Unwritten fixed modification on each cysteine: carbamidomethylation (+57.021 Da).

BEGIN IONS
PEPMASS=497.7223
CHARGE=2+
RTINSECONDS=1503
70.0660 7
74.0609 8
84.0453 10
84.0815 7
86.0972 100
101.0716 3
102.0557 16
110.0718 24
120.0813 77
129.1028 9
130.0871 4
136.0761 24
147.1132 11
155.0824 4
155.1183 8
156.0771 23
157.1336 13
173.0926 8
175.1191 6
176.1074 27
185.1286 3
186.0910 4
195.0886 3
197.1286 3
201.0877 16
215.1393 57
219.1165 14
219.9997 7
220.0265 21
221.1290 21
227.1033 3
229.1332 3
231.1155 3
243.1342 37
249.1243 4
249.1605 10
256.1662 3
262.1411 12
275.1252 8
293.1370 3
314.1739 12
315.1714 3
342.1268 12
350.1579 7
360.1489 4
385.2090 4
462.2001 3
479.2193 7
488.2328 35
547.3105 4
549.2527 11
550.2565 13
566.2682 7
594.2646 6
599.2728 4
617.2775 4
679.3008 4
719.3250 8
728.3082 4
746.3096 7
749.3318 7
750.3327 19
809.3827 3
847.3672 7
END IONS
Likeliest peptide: FTEEPEDK 99%
Modifications: none; Formula: C43H63N9O18; Intensity explained: 32%; Bond coverage: 6 of 7; Taxon: Drosophila melanogaster; Stretches of unproven order: P5-E6
Ions assigned: [(147.11, "y1"), (262.14, "y2"), (488.23, "y4"), (617.28, "y5"), (746.31, "y6"), (847.37, "y7"), (249.12, "b2"), (129.10, "y1-H2O"), (130.09, "y1-NH3"), (599.27, "y5-H2O"), (728.31, "y6-H2O"), (231.12, "b2-H2O"), (360.15, "b3-H2O"), (221.13, "a2"), (342.13, "int(PED)"), (70.07, "imm(P)"), (74.06, "imm(T)"), (84.05, "imm(E-H2O)"), (84.08, "imm(K-NH3)"), (102.06, "imm(E)"), (120.08, "imm(F)")]

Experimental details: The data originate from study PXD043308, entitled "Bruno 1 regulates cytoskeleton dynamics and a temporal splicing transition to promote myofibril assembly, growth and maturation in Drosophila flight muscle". Sample species: Drosophila melanogaster. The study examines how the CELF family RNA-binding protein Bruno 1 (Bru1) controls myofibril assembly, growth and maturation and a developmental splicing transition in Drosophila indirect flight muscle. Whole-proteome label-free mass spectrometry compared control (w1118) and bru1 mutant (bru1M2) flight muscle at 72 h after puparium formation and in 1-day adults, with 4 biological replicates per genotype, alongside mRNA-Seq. The proteins were cleaved with trypsin. Data were collected with HCD fragmentation on Q Exactive HF.